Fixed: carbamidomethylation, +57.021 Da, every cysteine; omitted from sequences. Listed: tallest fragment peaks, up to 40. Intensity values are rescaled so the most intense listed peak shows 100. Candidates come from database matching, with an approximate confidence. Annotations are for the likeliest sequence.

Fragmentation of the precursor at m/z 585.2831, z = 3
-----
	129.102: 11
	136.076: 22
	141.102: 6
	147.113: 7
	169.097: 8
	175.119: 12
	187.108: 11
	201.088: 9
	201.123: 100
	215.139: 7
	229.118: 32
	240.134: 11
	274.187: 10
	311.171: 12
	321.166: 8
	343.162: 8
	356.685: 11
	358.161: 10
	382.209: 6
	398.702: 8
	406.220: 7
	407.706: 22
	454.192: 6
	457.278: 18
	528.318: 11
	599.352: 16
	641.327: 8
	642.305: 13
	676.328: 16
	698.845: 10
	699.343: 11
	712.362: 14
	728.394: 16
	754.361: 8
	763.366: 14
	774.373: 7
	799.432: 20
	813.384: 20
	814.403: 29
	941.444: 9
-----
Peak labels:
- y1 +R, 175.119
- y2 +V, 274.187
- y6, 676.328
- y11^2, 642.305
- y12^2 +L, 698.845
- y13^2 +E, 763.366
- b2 +DI, 229.118
- b3 +E, 358.161
- y13-H2O^2, 754.361
- a2, 201.123
- LND internal, 343.162
- y12^2 M+1, 699.343
Proposed peptide: DIELNDLQHSEGEVR
Conf.: 99%
Modifications: none; Molecular formula: C72H116N22O29; Calculated mass: 1752.8279 Da; Precursor mass error: -0.2 ppm; Matched intensity: 42%; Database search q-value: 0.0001; Organism: Giardia intestinalis; Observed mass: 1752.827 Da

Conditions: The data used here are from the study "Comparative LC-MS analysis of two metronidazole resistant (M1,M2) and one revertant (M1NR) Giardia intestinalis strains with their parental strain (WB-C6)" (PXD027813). Source organism: Giardia lamblia ATCC 50803. Sample details: material: trophozoite cells; medium: TYI-S-33; strain: WB-C6; genotype: parental, metronidazole sensitive. Proteolytic enzyme: trypsin. Spectra were acquired by HCD fragmentation; the instrument was Q Exactive Plus.